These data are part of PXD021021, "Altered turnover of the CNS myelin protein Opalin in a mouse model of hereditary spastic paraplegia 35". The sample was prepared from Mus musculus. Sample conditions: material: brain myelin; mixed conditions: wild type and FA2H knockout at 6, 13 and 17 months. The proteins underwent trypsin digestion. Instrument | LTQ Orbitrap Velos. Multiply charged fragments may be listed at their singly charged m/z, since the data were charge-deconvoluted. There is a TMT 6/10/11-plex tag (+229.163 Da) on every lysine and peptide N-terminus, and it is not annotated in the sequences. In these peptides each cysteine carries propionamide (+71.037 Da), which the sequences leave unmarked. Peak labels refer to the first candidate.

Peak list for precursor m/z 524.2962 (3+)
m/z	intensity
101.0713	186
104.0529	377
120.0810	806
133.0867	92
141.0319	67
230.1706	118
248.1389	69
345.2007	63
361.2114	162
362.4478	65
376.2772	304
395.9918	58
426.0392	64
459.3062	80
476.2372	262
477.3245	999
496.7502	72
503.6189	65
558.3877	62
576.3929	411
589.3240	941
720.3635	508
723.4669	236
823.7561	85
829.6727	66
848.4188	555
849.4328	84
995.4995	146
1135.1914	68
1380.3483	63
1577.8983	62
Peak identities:
- y(1), 376.2772
- y(2), 477.3245
- y(3), 576.3929
- y(4), 723.4669
- b(1), 345.2007
- b(2), 476.2372
- b(3), 589.3240
- b(4), 720.3635
- b(5), 848.4188
- b(6), 995.4995
- y(2)-H2O, 459.3062
- y(3)-H2O, 558.3877
- imm. Q, 101.0713
- imm. M, 104.0529
- imm. F, 120.0810
- whole tag, 230.1706
Top candidate: DMLMQFVTK
Match probability: 0.99
Molecular formula: C65[13C]8H121N13[15N]2O18S2
Calculated monoisotopic mass: 1569.8665 Da
Error: +0.2 ppm
Intensity explained: 84%
Bond coverage: 8 of 8
Order not shown by the fragments: none